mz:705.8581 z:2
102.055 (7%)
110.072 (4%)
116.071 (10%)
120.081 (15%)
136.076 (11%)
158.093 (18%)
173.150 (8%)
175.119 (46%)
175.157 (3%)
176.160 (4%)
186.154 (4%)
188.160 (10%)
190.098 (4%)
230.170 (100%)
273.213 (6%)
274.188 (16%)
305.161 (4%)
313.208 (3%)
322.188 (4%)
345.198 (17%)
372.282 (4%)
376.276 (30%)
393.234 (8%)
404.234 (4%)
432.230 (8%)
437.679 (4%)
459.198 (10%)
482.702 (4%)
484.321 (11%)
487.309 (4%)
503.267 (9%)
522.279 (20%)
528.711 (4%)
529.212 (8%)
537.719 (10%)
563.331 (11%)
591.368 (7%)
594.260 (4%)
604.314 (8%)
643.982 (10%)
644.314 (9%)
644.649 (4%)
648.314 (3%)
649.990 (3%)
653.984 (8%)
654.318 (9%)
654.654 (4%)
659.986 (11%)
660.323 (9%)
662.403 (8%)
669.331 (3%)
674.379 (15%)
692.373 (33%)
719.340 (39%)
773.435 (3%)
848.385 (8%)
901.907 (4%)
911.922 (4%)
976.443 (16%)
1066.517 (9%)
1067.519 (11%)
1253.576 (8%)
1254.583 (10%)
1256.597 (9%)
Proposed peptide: [TMT6plex]-DSATDEQLFR [very high]
Modifications: a TMT 6/10/11-plex tag on the N-terminus
Molecular formula: C57[13C]4H96N15[15N]O22
Intensity explained: 52%
Bond coverage: 9 of 9
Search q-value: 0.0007
Taxon: Mus musculus
Order taken from the database: none
Ion assignments: y1 = 175.119, y2 = 322.188, y4 = 563.331, y5 = 692.373, y9 = 1066.517, b1 = 345.198, b2 = 432.230, b3 = 503.267, b4 = 604.314, b5 = 719.340, b6 = 848.385, b7 = 976.443, y1-NH3 = 158.093, y2-NH3 = 305.161, a2 = 404.234, immonium E = 102.055, immonium F = 120.081, intact tag = 230.170, y9 isotope = 1067.519

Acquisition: Material from Mus musculus was analysed. The sample: strain: C57BL/6 background; material: tibialis anterior muscle; health: mixed: healthy and Duchenne muscular dystrophy models; time: 80 weeks of age; multiplexed genotypes: wild type, mdx, mdx52 (3 mice each); fraction: IEF fraction 01. enzyme=trypsin. For these measurements the instrument was Q Exactive and fragmentation was done by HCD.